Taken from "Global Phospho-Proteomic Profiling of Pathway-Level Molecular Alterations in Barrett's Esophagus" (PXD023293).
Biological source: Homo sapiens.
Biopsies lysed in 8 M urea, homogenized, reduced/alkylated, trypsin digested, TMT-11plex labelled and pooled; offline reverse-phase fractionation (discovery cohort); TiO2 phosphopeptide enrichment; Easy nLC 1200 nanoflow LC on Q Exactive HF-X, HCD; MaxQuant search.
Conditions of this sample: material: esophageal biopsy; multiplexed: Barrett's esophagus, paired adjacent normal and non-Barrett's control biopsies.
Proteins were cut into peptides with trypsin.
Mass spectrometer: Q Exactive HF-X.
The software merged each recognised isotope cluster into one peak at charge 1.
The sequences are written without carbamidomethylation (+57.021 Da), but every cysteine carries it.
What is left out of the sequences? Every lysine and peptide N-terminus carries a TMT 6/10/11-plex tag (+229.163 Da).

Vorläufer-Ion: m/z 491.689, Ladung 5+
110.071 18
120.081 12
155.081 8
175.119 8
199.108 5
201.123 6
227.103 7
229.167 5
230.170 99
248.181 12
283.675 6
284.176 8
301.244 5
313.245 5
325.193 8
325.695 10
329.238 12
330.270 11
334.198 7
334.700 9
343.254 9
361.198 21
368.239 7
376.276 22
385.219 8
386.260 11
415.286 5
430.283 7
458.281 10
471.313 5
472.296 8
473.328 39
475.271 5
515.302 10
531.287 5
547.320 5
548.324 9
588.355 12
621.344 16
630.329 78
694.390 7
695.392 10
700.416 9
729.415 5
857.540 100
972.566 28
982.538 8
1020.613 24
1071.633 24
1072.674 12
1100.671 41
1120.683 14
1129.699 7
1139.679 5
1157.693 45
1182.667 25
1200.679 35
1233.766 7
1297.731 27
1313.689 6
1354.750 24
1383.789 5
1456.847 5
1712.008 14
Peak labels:
376.276 → y1+ +K
473.328 → y2+ +P
588.355 → y3+ +D
857.540 → y5+ +IR
972.566 → y6+ +D
1071.633 → y7+ +V
1200.679 → y8+ +E
1297.731 → y9+ +P
1354.750 → y10+ +G
1712.008 → y11+ +K
329.238 → b1+ +V
458.281 → b2+ +E
515.302 → b3+ +G
630.329 → b4+ +D
1100.671 → b6+ +LK
1157.693 → b7+ +G
1383.789 → b9+ +PE
1182.667 → y8-H2O+
1139.679 → b7-H2O+
982.538 → b14-H2O++
301.244 → a1+
430.283 → a2+
1072.674 → a6+
1129.699 → a7+
155.081 → internal GP
199.108 → internal PE-CO
227.103 → internal PE
385.219 → internal DIR
415.286 → internal KG
230.170 → cleaved tag
Rank 1: VEGDLKGPEVDIRDPK
Assignment confidence: 0.99
Elemental formula: C100[13C]12H187N24[15N]3O33 | Explained intensity: 70% | Backbone bonds with an ion: 14 of 15 | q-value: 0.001 | Organism: Homo sapiens